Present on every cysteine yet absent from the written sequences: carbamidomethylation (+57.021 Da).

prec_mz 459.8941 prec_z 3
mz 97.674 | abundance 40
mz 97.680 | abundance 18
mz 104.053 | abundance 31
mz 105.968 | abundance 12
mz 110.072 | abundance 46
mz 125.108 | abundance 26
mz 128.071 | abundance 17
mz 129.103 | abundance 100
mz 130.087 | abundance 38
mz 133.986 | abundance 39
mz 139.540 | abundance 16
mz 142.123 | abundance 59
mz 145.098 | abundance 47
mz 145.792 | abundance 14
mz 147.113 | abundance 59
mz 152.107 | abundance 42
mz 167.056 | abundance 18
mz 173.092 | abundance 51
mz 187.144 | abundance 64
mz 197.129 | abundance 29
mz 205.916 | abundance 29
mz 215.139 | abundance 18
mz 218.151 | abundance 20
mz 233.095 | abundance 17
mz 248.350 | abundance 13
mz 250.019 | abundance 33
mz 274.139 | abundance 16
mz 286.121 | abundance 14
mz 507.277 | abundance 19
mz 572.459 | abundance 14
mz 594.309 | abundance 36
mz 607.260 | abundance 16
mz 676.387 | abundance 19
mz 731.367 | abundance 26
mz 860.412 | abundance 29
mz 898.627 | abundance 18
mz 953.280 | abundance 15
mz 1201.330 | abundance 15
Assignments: y1 = 147.113 | y2 = 218.151 | y5 = 507.277 | y6 = 594.309 | y7 = 731.367 | y8 = 860.412 | b2 = 215.139 | y1-H2O = 129.103 | y1-NH3 = 130.087 | b2-H2O = 197.129 | a2 = 187.144 | int TAT = 274.139 | M immonium = 104.053 | H immonium = 110.072
Rank 1: LTATMEHSTSTAK, very high, 99%
Share of listed intensity explained: 47%
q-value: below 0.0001
Protein match: Uncharacterized protein (LtaPh_3510900, A0A640KU04)

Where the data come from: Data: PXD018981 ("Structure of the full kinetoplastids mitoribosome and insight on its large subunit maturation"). The study's record names Leishmania tarentolae and Trypanosoma cruzi cruzi. The digestion used trypsin. Measured on Q Exactive (HCD).